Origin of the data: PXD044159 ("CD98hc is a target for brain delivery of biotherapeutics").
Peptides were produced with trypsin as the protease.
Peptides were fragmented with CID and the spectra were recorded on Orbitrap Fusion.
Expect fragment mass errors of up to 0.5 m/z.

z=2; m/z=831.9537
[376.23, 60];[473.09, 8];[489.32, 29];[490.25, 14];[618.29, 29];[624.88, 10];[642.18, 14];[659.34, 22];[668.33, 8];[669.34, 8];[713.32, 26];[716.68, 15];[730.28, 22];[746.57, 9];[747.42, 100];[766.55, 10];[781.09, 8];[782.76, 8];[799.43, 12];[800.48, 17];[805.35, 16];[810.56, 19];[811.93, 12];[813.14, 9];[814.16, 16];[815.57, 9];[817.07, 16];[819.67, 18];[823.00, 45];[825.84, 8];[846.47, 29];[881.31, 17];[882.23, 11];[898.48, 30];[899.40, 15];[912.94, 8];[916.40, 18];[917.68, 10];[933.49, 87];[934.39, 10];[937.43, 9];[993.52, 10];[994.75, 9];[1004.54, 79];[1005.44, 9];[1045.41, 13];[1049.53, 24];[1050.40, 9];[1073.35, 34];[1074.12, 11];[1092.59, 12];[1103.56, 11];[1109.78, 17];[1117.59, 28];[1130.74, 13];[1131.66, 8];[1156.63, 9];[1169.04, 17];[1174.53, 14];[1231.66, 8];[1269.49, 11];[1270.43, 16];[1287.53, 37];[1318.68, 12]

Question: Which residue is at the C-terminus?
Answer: K (lysine).

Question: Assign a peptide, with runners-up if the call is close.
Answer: MVNSNLASVEELK[TMT6plex] (prob. 99%)

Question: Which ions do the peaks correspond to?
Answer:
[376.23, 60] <y1>;[473.09, 8] <?>;[489.32, 29] <y2>;[490.25, 14] <?>;[618.29, 29] <y3>;[624.88, 10] <?>;[642.18, 14] <b6-NH3>;[659.34, 22] <b6>;[668.33, 8] <?>;[669.34, 8] <?>;[713.32, 26] <b7-NH3>;[716.68, 15] <?>;[730.28, 22] <b7>;[746.57, 9] <?>;[747.42, 100] <y4>;[766.55, 10] <y12^2>;[781.09, 8] <?>;[782.76, 8] <?>;[799.43, 12] <?>;[800.48, 17] <?>;[805.35, 16] <?>;[810.56, 19] <?>;[811.93, 12] <?>;[813.14, 9] <?>;[814.16, 16] <?>;[815.57, 9] <?>;[817.07, 16] <?>;[819.67, 18] <?>;[823.00, 45] <prec-H2O^2>;[825.84, 8] <?>;[846.47, 29] <y5>;[881.31, 17] <?>;[882.23, 11] <?>;[898.48, 30] <b9-H2O>;[899.40, 15] <?>;[912.94, 8] <?>;[916.40, 18] <b9>;[917.68, 10] <?>;[933.49, 87] <y6>;[934.39, 10] <y6+i>;[937.43, 9] <?>;[993.52, 10] <?>;[994.75, 9] <?>;[1004.54, 79] <y7>;[1005.44, 9] <y7+i>;[1045.41, 13] <b10>;[1049.53, 24] <?>;[1050.40, 9] <?>;[1073.35, 34] <?>;[1074.12, 11] <?>;[1092.59, 12] <?>;[1103.56, 11] <?>;[1109.78, 17] <?>;[1117.59, 28] <y8>;[1130.74, 13] <?>;[1131.66, 8] <?>;[1156.63, 9] <?>;[1169.04, 17] <?>;[1174.53, 14] <b11>;[1231.66, 8] <y9>;[1269.49, 11] <b12-H2O>;[1270.43, 16] <?>;[1287.53, 37] <b12>;[1318.68, 12] <y10>

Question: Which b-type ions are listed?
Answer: b6, b7, b9, b10, b11 and b12.